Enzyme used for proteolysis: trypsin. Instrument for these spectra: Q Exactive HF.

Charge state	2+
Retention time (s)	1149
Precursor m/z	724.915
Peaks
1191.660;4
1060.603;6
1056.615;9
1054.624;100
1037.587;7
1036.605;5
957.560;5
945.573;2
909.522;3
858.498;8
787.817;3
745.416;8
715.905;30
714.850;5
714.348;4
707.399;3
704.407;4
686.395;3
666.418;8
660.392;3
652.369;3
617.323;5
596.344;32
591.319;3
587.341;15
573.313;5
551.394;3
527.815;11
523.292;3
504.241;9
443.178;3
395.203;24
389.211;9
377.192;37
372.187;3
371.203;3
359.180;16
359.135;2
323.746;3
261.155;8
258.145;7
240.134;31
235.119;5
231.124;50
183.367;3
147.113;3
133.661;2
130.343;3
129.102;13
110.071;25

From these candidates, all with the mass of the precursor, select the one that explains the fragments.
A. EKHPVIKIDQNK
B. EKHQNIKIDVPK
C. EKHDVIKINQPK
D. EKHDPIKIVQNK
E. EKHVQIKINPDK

EKHPVIKIDQNK (A). b and y ions matched in the spectrum: 18 for A, 7 for B, 7 for C, 10 for D and 7 for E.

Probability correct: 99%
Assignments: Imm-H = 110.071 | y1-H2O = 129.102 | y1 = 147.113 | int(HP) = 235.119 | b2-H2O = 240.134 | b2 = 258.145 | y2 = 261.155 | y3-H2O = 371.203 | y3-NH3 = 372.187 | b3-H2O = 377.192 | y3 = 389.211 | b3 = 395.203 | y4 = 504.241 | y9(2+) = 527.815 | int(PVIKI) = 551.394 | b5-H2O = 573.313 | y10-H2O(2+) = 587.341 | b5 = 591.319 | y10(2+) = 596.344 | y5 = 617.323 | y11(2+) = 660.392 | int(PVIKID) = 666.418 | b6-H2O = 686.395 | b6 = 704.407 | p-H2O(2+) = 715.905 | y6 = 745.416 | y7 = 858.498 | b8 = 945.573 | y8 = 957.560 | y9-H2O = 1036.605 | y9-NH3 = 1037.587 | y9 = 1054.624 | b9 = 1060.603